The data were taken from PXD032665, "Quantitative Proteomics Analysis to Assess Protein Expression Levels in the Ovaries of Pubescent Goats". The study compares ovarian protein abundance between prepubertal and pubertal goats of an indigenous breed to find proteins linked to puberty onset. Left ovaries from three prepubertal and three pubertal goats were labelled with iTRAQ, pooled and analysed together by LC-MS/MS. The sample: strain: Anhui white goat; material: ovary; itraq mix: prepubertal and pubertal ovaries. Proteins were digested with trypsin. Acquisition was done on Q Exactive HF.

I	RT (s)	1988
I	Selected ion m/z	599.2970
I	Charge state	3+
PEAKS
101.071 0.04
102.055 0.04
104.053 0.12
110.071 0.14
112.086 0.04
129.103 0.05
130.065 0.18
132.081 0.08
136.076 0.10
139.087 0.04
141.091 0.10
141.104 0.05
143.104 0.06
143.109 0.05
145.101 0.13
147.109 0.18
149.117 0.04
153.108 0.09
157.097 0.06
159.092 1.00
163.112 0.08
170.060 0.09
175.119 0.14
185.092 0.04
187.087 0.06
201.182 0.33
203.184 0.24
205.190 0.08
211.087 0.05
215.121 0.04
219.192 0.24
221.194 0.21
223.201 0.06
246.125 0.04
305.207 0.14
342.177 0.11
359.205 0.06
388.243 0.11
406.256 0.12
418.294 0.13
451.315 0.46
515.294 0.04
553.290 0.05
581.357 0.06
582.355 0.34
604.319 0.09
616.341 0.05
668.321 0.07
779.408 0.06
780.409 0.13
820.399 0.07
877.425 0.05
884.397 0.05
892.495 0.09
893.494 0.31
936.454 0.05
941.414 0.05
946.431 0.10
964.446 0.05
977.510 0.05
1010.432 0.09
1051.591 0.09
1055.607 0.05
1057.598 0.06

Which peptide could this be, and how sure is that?
[+304.2054]-TM[+15.9949]DTDGSWMK[+304.2054]
Chance of being right: 0.99

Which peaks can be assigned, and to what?
451.315 -> y1, 582.355 -> y2, 406.256 -> b1, 553.290 -> b2, 668.321 -> b3, 884.397 -> b5, 941.414 -> b6, 604.319 -> b3-CH4SO, 820.399 -> b5-CH4SO, 964.446 -> b7-CH4SO, 1010.432 -> b7-H2O, 104.053 -> immonium M, 159.092 -> immonium W

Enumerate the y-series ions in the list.
y1 and y2.

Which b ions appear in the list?
b1, b2, b3, b5 and b6.